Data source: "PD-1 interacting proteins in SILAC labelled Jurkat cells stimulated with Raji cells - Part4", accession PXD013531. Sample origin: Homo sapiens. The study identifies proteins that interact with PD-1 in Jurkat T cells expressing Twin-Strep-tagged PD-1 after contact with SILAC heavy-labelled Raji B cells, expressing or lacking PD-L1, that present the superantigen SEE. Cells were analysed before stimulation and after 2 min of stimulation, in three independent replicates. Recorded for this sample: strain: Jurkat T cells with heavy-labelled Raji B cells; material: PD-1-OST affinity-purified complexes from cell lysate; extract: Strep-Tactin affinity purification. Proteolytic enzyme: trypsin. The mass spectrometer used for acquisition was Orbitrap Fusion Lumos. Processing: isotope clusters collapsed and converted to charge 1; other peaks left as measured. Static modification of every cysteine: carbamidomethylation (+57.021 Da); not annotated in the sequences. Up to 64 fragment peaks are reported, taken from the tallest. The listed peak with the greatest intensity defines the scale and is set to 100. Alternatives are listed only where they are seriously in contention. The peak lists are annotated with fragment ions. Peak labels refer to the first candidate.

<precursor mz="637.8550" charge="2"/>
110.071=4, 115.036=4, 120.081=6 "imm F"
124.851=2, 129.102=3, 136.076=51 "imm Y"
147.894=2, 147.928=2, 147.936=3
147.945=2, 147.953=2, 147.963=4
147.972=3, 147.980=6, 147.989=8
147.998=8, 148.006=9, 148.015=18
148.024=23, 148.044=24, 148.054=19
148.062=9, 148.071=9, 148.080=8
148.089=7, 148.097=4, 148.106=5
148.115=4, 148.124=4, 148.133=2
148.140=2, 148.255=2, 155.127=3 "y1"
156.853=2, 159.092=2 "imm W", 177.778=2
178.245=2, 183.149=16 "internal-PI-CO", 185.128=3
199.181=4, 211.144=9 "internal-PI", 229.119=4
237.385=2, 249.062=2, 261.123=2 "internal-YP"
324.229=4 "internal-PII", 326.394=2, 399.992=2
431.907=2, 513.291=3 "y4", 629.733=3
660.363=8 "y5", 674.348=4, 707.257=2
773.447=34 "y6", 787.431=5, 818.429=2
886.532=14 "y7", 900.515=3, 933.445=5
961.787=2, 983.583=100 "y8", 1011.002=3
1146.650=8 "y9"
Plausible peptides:
* GAYPIIFTAWK(+8) (0.99)
Formula: C58[13C]6H91N11[15N]2O14
Theoretical neutral mass: 1273.6950 Da
Precursor mass error: +0.3 ppm
Explained intensity: 50%
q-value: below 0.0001
From protein: Armadillo repeat-containing protein 6 (ARMC6, Q6NXE6)
Taxon: Homo sapiens